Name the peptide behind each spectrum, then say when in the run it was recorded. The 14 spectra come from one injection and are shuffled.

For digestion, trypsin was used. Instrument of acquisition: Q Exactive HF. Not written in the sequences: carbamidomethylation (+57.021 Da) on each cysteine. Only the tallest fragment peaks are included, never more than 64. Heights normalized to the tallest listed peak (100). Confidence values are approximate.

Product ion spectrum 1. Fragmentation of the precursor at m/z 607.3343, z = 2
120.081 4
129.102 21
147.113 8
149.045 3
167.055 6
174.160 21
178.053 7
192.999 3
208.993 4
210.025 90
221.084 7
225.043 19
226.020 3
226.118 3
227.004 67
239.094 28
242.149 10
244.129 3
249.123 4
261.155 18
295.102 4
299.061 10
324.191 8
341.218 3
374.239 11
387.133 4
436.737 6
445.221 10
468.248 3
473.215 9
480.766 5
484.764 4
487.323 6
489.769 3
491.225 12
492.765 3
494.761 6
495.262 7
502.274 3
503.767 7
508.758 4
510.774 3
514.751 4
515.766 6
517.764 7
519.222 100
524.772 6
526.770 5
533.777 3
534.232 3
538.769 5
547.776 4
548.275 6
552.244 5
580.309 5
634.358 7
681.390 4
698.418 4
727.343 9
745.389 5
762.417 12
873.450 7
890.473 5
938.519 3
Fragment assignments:
ion	m/z
y1+ +K	147.113
y2+ +N	261.155
y3+ +L	374.239
y4+ +I	487.323
y5+ +M[Oxidation]	634.358
y6+ +Q	762.417
y7+ +Q	890.473
b3+ +[Gln->pyro-Glu]-QVL	324.191
b5+ +QQ	580.309
b6+ +M[Oxidation]	727.343
y1-H2O+	129.102
y2-NH3+	244.129
y6-CH4SO+	698.418
y6-NH3+	745.389
y7-NH3+	873.450
Best candidate: [Gln->pyro-Glu]-QVLQQM[Oxidation]ILNK
Est. probability: 0.99
Elution time: 59.6 minutes

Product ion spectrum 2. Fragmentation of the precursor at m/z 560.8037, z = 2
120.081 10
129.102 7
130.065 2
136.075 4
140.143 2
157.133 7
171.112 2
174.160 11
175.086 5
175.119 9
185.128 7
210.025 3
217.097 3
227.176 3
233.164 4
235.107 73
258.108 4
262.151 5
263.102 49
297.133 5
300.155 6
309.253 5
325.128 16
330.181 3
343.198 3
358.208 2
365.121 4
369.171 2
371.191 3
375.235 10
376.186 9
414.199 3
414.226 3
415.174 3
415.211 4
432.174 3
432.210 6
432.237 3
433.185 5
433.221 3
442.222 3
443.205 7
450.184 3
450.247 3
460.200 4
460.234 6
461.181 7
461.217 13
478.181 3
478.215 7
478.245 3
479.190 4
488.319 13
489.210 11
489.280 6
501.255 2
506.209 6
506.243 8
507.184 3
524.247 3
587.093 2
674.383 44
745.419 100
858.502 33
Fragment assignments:
ion	m/z
y1+ +R	175.119
y2+ +S	262.151
y3+ +L	375.235
y4+ +I	488.319
y6+ +DA	674.383
y7+ +A	745.419
y8+ +I	858.502
b2+ +DF	263.102
b3+ +I	376.186
y3-NH3+	358.208
a2+	235.107
internal IA-CO	157.133
internal IA	185.128
internal IL	227.176
internal ADA	258.108
internal IAD	300.155
internal IADA	371.191
imm(F)	120.081
Best candidate: DFIADAILSR
Est. probability: 0.99
Elution time: 71.9 minutes

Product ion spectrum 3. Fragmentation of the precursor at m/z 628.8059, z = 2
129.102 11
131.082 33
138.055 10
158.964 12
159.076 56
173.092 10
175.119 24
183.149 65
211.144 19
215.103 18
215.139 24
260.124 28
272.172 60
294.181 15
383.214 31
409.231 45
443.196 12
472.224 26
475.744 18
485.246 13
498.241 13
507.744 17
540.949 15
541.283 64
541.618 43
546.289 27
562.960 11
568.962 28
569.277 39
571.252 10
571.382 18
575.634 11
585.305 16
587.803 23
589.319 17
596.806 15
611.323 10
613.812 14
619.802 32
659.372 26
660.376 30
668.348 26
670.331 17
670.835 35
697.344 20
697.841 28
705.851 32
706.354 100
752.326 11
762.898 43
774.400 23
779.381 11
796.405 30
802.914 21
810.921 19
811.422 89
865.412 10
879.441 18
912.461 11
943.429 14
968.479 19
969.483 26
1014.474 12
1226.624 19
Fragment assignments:
ion	m/z
y1+ +R	175.119
y3+ +HA	383.214
y4+ +D	498.241
y5+ +A	569.277
y6+ +V	668.348
y7+ +Q	796.405
y8++ +M[Oxidation]	472.224
y9+ +A	1014.474
y9++	507.744
y7-NH3+	779.381
y8-CH4SO+	879.441
y9-CH4SO++	475.744
b4-H2O+	443.196
b5-H2O+	571.252
a2+	215.139
parent-CH4SO++	596.806
parent-H2O++	619.802
Best candidate: ELAM[Oxidation]QVADHAR
Est. probability: 0.99
Elution time: 31.1 minutes

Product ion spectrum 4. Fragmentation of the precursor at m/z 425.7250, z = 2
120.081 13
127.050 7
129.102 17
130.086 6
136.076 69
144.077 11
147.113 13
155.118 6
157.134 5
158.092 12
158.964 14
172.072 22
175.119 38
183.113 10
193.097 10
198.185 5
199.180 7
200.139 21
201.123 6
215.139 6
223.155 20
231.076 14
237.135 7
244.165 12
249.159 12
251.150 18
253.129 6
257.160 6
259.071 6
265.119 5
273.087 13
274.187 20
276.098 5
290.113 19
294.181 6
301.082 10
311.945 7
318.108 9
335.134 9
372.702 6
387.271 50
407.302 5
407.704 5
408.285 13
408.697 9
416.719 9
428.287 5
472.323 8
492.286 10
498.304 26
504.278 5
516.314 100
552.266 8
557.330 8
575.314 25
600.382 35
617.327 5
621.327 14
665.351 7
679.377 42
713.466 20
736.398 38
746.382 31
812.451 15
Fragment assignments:
ion	m/z
y1+ +R	175.119
y2+ +V	274.187
y3+ +L	387.271
y4+ +E	516.314
y5+ +Y	679.377
y6+ +G	736.398
b2+ +NG	172.072
b3+ +Y	335.134
y1-NH3+	158.092
y2-NH3+	257.160
y4-H2O+	498.304
b3-NH3+	318.108
a2+	144.077
parent-H2O++	416.719
imm(Y)	136.076
Best candidate: NGYELVR
Est. probability: 0.99
Elution time: 36.4 minutes

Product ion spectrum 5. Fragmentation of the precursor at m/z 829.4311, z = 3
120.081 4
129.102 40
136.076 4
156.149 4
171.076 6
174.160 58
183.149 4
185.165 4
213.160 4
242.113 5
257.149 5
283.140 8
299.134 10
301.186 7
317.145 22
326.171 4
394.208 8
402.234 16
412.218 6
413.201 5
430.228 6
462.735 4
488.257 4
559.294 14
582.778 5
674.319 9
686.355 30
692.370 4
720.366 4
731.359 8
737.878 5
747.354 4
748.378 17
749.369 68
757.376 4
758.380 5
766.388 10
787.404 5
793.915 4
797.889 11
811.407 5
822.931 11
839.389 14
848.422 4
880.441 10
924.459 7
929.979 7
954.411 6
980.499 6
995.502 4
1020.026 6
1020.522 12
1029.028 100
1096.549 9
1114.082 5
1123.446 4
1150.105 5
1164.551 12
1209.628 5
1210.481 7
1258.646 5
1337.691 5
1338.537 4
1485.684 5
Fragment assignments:
ion	m/z
y5+	488.257
y6+ +A	559.294
y7+ +D	674.319
y8+ +I	787.404
y8++	394.208
y9+ +H	924.459
y9++	462.735
y10+ +A	995.502
y11+ +T	1096.549
y12+ +I	1209.628
y13+ +Q	1337.691
y14++ +H	737.878
y15++ +G	766.388
y16++ +L	822.931
y17++ +D	880.441
y18++ +V	929.979
y19++ +T	980.499
y20++ +P	1029.028
y22++ +GL	1114.082
b4+	317.145
b5+ +L	430.228
y15-H2O++	757.376
y20-NH3++	1020.522
b2-H2O+	171.076
b3-H2O+	242.113
b4-H2O+	299.134
b5-H2O+	412.218
a5+	402.234
internal PTVD	413.201
Best candidate: STAGLPTVDLGHQITAHIDAGAGQR
Est. probability: 0.99
Further peaks fit a co-eluting peptide: LVTVTPGNPGTPGQPIDPDNPDGPK (3+, m/z 828.42): b2+ 213.160, y3+ 301.186, y8+ 839.389, y9+ 954.411, y11+ 1164.551
Elution time: 53.8 minutes

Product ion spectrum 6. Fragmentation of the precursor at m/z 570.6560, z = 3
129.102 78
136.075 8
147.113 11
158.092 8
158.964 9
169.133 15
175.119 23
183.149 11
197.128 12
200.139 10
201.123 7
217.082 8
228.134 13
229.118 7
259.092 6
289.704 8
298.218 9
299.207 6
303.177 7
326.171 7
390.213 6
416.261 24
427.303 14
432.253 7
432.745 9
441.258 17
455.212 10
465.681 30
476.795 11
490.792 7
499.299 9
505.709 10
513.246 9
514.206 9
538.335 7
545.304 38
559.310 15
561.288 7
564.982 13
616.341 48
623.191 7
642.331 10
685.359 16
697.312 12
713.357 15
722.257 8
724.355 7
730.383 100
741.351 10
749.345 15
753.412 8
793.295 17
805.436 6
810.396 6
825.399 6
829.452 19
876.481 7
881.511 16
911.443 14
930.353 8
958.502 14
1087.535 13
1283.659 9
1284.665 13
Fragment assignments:
ion	m/z
y1+ +R	175.119
y2+ +Q	303.177
y3+ +I	416.261
y4+ +E	545.304
y5+ +A	616.341
y6+ +N	730.383
y7+ +V	829.452
y8+ +E	958.502
y9+ +E	1087.535
y11+ +PV	1283.659
y11++	642.331
b3+ +KVA	299.207
b4+ +K	427.303
b8+	881.511
b8++	441.258
b9++ +V	490.792
y1-NH3+	158.092
y6-NH3+	713.357
b8-H2O++	432.253
b8-NH3++	432.745
parent-NH3+++	564.982
internal PV-CO	169.133
internal PV	197.128
internal AK	200.139
internal VE-CO	201.123
internal VE	229.118
internal EE	259.092
internal PVE	326.171
internal PVEE	455.212
y11+ isotope	1284.665
Best candidate: KVAKPVEEVNAEIQR
Est. probability: 0.99
Elution time: 33.6 minutes

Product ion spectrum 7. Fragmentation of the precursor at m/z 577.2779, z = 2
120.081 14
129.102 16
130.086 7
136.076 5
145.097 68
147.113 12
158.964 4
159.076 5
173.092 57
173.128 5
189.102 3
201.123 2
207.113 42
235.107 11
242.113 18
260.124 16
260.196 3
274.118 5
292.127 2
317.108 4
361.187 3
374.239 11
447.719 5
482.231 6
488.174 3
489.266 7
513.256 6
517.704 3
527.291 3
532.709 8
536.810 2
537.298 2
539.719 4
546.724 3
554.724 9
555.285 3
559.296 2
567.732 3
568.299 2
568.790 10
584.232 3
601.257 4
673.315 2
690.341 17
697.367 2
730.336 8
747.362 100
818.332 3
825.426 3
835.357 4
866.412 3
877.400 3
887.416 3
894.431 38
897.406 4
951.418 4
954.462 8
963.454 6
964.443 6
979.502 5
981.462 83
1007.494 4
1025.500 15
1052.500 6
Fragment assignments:
ion	m/z
y1+ +K	147.113
y2+ +I	260.196
y3+ +N	374.239
y4+ +D	489.266
y6+ +NS	690.341
y7+ +G	747.362
y8+ +F	894.431
y8++	447.719
y9+ +S	981.462
y10+ +A	1052.500
b2+ +TA	173.092
b3+ +S	260.124
y1-H2O+	129.102
y1-NH3+	130.086
y6-NH3+	673.315
y7-NH3+	730.336
y8-NH3+	877.400
y9-H2O+	963.454
y9-NH3+	964.443
y9-H2O++	482.231
b3-H2O+	242.113
a2+	145.097
internal AS	159.076
internal SF-CO	207.113
internal SF	235.107
internal SFG-H2O	274.118
internal SFG	292.127
internal NSD	317.108
imm(F)	120.081
Best candidate: TASFGNSDNIK
Est. probability: 0.99
Elution time: 32.8 minutes

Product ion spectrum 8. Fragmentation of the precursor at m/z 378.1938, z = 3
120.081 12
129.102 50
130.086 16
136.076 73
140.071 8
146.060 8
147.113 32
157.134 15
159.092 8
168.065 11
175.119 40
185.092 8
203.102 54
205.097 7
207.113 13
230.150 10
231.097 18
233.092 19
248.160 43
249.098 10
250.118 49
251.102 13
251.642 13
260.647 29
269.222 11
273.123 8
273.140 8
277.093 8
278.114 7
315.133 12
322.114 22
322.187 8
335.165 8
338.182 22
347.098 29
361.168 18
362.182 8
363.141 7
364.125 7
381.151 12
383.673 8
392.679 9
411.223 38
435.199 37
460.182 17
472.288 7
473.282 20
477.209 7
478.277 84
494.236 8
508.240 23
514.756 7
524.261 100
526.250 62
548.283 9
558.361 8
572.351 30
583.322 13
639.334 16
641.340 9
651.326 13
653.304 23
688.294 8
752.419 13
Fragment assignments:
ion	m/z
y1+ +K	147.113
y2+ +T	248.160
y3+ +Y	411.223
y4+ +D	526.250
y5+ +I	639.334
y6+ +L	752.419
b3+ +NEH	381.151
b4+ +L	494.236
y1-H2O+	129.102
y1-NH3+	130.086
y2-H2O+	230.150
y4-H2O+	508.240
b3-H2O+	363.141
b3-NH3+	364.125
b4-NH3+	477.209
imm(Y)	136.076
Best candidate: NEHLIDYTK
Est. probability: 0.99
Elution time: 36.0 minutes

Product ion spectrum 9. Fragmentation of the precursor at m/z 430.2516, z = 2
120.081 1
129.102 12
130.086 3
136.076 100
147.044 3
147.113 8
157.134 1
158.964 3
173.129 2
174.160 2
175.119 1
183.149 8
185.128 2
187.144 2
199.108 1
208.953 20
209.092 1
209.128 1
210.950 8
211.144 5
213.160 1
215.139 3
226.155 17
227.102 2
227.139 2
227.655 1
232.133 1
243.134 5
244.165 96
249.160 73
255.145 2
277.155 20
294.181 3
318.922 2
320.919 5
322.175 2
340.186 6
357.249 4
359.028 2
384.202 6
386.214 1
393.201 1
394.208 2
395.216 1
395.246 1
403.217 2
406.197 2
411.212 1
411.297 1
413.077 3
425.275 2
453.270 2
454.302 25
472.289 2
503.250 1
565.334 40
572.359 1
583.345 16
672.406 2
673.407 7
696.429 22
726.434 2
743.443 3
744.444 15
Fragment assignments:
ion	m/z
y1+ +K	147.113
y2+ +P	244.165
y3+ +I	357.249
y4+ +P	454.302
y4++	227.655
y5+ +E	583.345
y6+ +L	696.429
b2+ +YL	277.155
b3+ +E	406.197
b4+ +P	503.250
y1-H2O+	129.102
y1-NH3+	130.086
y2-H2O+	226.155
y2-NH3+	227.139
y5-H2O+	565.334
a2+	249.160
internal PI-CO	183.149
internal EP-CO	199.108
internal EP-H2O	209.092
internal PI	211.144
internal LE-CO	215.139
internal EP	227.102
internal LE	243.134
internal LEP-H2O	322.175
internal LEP	340.186
internal LEPI	453.270
imm(Y)	136.076
Best candidate: YLEPIPK
Est. probability: 0.99
Elution time: 40.7 minutes

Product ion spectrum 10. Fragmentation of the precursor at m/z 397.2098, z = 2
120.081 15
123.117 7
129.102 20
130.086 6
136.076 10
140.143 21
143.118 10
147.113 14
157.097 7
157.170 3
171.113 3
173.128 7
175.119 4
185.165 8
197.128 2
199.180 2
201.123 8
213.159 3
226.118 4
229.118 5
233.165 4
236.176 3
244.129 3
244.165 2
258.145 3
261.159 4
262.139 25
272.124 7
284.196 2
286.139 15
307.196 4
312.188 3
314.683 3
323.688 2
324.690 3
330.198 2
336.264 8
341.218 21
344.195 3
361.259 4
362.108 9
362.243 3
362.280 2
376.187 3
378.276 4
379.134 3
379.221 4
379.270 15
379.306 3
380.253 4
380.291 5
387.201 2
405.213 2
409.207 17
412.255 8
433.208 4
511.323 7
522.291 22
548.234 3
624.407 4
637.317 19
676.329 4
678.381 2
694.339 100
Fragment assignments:
ion	m/z
y1+ +K	147.113
y2+ +D	262.139
y3+ +F	409.207
y4+ +L	522.291
y5+ +D	637.317
y6+ +G	694.339
b2+ +VG	157.097
b3+ +D	272.124
y1-NH3+	130.086
y6-H2O+	676.329
a2+	129.102
a3+	244.129
internal DL-CO	201.123
internal DL	229.118
internal LF-CO	233.165
internal LF	261.159
internal GDL	286.139
internal DLF	376.187
internal GDLF	433.208
imm(F)	120.081
Best candidate: VGDLFDK
Est. probability: 0.99
Elution time: 42.3 minutes

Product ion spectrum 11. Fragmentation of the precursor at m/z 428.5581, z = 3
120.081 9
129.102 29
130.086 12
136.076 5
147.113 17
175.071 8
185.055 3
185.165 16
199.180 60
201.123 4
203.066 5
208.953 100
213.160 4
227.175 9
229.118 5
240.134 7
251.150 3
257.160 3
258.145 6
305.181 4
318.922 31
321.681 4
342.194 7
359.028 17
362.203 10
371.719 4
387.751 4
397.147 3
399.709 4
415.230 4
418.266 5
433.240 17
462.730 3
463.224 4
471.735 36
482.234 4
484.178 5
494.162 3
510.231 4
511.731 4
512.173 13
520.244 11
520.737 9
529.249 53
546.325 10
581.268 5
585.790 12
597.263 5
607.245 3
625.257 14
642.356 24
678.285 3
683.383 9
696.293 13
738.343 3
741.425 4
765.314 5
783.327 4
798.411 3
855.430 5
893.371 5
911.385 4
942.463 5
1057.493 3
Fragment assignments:
ion	m/z
y1+ +K	147.113
y3+ +SQ	362.203
y4+ +A	433.240
y5+ +I	546.325
y6+ +H	683.383
y6++	342.194
y7+ +D	798.411
y7++	399.709
y8+ +G	855.430
y9+ +S	942.463
y9++	471.735
y10+ +D	1057.493
y10++	529.249
y11++ +I	585.790
b2+ +LI	227.175
b7+	738.343
y1-H2O+	129.102
y1-NH3+	130.086
y2-H2O+	257.160
y2-NH3+	258.145
y4-H2O+	415.230
y9-H2O++	462.730
y9-NH3++	463.224
y10-H2O++	520.244
y10-NH3++	520.737
a2+	199.180
internal DS-CO	175.071
internal DS-H2O	185.055
internal ID-CO	201.123
internal DS	203.066
internal ID	229.118
internal HI	251.150
internal SGDH	397.147
Best candidate: LIDSGDHIASQK
Est. probability: 0.99
Elution time: 30.6 minutes

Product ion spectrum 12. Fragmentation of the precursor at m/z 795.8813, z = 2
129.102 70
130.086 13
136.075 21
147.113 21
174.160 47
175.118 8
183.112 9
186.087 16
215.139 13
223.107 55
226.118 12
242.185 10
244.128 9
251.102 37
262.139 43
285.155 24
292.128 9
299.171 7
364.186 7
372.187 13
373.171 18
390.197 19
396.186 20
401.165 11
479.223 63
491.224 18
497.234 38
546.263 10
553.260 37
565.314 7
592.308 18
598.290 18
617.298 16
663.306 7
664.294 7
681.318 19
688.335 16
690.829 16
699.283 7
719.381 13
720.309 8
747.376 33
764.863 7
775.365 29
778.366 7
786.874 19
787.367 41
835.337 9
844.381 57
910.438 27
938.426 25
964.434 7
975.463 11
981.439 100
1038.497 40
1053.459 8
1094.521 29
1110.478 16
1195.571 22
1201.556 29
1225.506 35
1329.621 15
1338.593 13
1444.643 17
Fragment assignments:
ion	m/z
y1+ +K	147.113
y2+ +D	262.139
y3+ +Q	390.197
y4+ +Y	553.260
y5+ +Q	681.318
y6+ +Y	844.381
y7+ +H	981.439
y7++	491.224
y8+ +I	1094.521
y9+ +T	1195.571
y9++	598.290
y11++ +GQ	690.829
b4+	396.186
b5+ +T	497.234
b7+ +IH	747.376
b8+ +Y	910.438
b9+ +Q	1038.497
b10+ +Y	1201.556
b11+ +Q	1329.621
b12+ +D	1444.643
y1-H2O+	129.102
y1-NH3+	130.086
y2-H2O+	244.128
y3-H2O+	372.187
y3-NH3+	373.171
y5-H2O+	663.306
y5-NH3+	664.294
b3-NH3+	251.102
b5-H2O+	479.223
b6-H2O+	592.308
a2+	183.112
a7+	719.381
parent-H2O++	786.874
parent-NH3++	787.367
internal GQ	186.087
internal TI	215.139
internal VGQ	285.155
internal YQ	292.128
imm(Y)	136.075
Best candidate: [Gln->pyro-Glu]-QVGQTIHYQYQDK
Est. probability: 0.99
Elution time: 44.0 minutes

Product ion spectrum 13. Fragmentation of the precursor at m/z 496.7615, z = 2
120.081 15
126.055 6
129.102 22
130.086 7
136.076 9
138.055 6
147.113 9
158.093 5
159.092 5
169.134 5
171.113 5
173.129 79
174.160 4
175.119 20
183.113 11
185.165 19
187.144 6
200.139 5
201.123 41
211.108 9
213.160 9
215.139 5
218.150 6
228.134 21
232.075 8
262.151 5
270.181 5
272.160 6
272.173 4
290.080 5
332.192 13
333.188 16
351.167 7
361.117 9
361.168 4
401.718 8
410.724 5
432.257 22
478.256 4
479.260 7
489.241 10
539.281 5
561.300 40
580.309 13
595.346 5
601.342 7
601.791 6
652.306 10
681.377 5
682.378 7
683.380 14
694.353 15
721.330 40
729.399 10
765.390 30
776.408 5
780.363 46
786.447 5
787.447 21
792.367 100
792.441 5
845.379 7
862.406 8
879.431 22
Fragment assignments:
ion	m/z
y1+ +K	147.113
y2+ +A	218.150
y3+ +N	332.192
y4+ +F	479.260
y5+ +T	580.309
y6+ +N	694.353
y7+ +A	765.390
y8+ +N	879.431
b2+ +LN	228.134
y1-H2O+	129.102
y1-NH3+	130.086
y2-NH3+	201.123
y8-NH3+	862.406
b2-NH3+	211.108
a2+	200.139
imm(F)	120.081
Best candidate: LNANTFNAK
Est. probability: 0.99
Elution time: 33.3 minutes

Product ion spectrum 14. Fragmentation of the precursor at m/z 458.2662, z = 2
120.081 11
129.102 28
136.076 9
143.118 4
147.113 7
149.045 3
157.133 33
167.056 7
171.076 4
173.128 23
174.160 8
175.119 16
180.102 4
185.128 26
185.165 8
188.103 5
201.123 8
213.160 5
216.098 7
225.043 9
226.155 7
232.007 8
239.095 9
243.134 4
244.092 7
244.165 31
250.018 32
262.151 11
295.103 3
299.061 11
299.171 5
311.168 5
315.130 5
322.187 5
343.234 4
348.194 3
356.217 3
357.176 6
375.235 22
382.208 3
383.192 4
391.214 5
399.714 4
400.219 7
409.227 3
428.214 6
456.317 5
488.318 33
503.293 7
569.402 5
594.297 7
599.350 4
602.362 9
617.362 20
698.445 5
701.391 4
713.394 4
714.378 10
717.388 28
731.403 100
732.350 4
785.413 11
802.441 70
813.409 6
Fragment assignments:
ion	m/z
y1+ +R	175.119
y2+ +S	262.151
y3+ +L	375.235
y4+ +L	488.318
y5+ +E	617.362
y6+ +N	731.403
y7+ +A	802.441
b2+ +IA	185.128
b3+ +N	299.171
b4+ +E	428.214
y5-H2O+	599.350
y6-H2O+	713.394
y6-NH3+	714.378
y7-NH3+	785.413
a2+	157.133
a4+	400.219
internal LS-CO	173.128
internal LS	201.123
internal NE-CO	216.098
internal EL	243.134
internal NE	244.092
internal ANE	315.130
internal ELL	356.217
internal NEL	357.176
Best candidate: IANELLSR
Est. probability: 0.99
Elution time: 40.3 minutes